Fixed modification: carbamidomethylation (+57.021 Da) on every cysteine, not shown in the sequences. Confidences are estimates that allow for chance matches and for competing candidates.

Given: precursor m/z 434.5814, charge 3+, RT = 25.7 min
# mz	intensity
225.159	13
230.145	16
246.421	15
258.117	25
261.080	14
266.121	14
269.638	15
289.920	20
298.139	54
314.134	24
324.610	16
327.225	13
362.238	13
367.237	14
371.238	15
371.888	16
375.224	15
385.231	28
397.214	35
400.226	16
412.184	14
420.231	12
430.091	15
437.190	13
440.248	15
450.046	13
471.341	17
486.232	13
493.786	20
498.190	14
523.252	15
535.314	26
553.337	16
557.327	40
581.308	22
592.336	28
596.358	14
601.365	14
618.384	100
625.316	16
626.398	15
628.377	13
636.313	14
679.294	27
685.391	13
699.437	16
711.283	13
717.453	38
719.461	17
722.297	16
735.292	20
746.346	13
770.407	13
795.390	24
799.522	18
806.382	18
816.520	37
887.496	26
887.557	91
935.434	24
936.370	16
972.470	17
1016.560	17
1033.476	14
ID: TSPEAVVELTKK (very likely, 90%)
Modifications: none; Precursor mass error: -1.1 ppm; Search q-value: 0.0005; Source protein: Penicillin-binding protein 1A (mrcA, Q8KRN9); Location: 537-548; Neutral mass: 1300.722 Da; Order not fixed by the main ion series: T1-S2, P3-E4, E8-K12
Annotated peaks:
  618.38 y5
  887.56 y8
  298.14 internal PEA
  557.33 y10^2+
  717.45 y6
  816.52 y7
  592.34 y11-NH3^2+
  314.13 internal SPE
  795.39 b8-H2O
  625.32 internal PEAVVE
  699.44 y6-H2O
  371.89 y10^3+

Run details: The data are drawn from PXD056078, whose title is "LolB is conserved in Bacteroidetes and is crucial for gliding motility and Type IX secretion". Species: Flavobacterium johnsoniae. Digestion of the proteins employed trypsin. Source instrument: timsTOF Pro.